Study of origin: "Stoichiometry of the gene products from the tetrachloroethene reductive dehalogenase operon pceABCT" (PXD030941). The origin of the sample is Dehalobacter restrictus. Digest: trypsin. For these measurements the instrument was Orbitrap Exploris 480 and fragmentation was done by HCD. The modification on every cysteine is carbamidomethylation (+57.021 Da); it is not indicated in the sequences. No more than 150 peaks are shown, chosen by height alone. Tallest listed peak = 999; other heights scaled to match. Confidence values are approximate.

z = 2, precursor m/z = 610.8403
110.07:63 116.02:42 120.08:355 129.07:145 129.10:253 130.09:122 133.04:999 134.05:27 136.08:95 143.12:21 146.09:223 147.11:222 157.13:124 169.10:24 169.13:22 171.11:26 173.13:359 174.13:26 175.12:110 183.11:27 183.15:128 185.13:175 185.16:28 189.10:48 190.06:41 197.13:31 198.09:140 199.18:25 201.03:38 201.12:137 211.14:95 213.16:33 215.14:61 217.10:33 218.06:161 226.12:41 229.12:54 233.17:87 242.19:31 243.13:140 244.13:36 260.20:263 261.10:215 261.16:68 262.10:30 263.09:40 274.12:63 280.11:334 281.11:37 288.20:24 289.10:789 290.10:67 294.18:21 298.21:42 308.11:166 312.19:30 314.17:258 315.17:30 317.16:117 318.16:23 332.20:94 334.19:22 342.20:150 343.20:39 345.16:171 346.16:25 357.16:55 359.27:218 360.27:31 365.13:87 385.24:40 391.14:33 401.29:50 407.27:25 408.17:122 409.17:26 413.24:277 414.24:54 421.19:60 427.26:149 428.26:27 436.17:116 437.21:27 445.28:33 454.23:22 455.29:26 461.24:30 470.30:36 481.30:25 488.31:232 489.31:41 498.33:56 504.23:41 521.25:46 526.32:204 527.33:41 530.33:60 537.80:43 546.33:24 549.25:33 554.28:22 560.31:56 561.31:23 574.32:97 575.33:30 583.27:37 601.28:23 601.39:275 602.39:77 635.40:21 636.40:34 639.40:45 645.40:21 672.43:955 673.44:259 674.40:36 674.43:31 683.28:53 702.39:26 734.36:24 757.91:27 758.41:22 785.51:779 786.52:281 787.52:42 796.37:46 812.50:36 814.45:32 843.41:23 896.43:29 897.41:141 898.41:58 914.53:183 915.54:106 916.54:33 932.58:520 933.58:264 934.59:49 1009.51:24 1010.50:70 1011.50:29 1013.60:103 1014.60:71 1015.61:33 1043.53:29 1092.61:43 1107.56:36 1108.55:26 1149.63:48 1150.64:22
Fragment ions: 147.11: y1+ +K, 260.20: y2+ +L, 359.27: y3+ +V, 488.31: y4+ +E, 601.39: y5+ +L, 672.43: y6+ +A, 785.51: y7+ +I, 932.58: y8+ +F, 1092.61: y9+ +C, 1149.63: y10+ +G, 129.07: b2+ +AG, 289.10: b3+ +C, 436.17: b4+ +F, 549.25: b5+ +I, 129.10: y1-H2O+, 130.09: y1-NH3+, 242.19: y2-H2O+, 470.30: y4-H2O+, 537.80: y9-H2O++, 261.10: a3+, 408.17: a4+, 521.25: a5+, 157.13: int IA-CO, 185.13: int IA, 185.16: int VL-CO, 190.06: int GC-CO, 213.16: int VL, 215.14: int LE-CO, 218.06: int GC, 229.12: int EV, 233.17: int FI-CO, 243.13: int LE, 261.16: int FI, 280.11: int CF-CO, 298.21: int IAL, 308.11: int CF, 314.17: int ALE, 332.20: int FIA, 342.20: int LEV, 365.13: int GCF, 413.24: int ALEV, 421.19: int CFI, 427.26: int IALE, 445.28: int FIAL, 455.29: int LEVL, 120.08: F immonium, 133.04: C(cam) immonium, 134.05: C(cam) immonium iso1, 262.10: a3+ iso1, 281.11: int CF-CO iso1, 290.10: b3+ iso1, 315.17: int ALE iso1, 343.20: int LEV iso1, 360.27: y3+ iso1, 409.17: a4+ iso1, 414.24: int ALEV iso1, 428.26: int IALE iso1, 489.31: y4+ iso1, 786.52: y7+ iso1, 787.52: y7+ iso2, 933.58: y8+ iso1, 934.59: y8+ iso2, 1150.64: y10+ iso1
Possible sequences:
1) AGCFIALEVLK	secure
Mods: only the fixed ones
Elemental formula: C56H93N13O15S
Theoretical neutral mass: 1219.6635 Da
Explained intensity: 67%
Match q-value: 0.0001
Protein: M20/M25/M40 family metallo-hydrolase (GQ588_07570, A0A857DJF7)
Position in protein: 175-185
Species: Dehalobacter restrictus
Precursor neutral mass: 1219.666 Da
Order taken from the database: none
Probable second peptide in the scan: SLIEEDKVELAAELLR [z=3] - 175.12: y1+, 201.12: b2+, 288.20: y2+, 401.29: y3+, 530.33: y4+, 914.53: y8+, 1013.60: y9+, 1043.53: b9+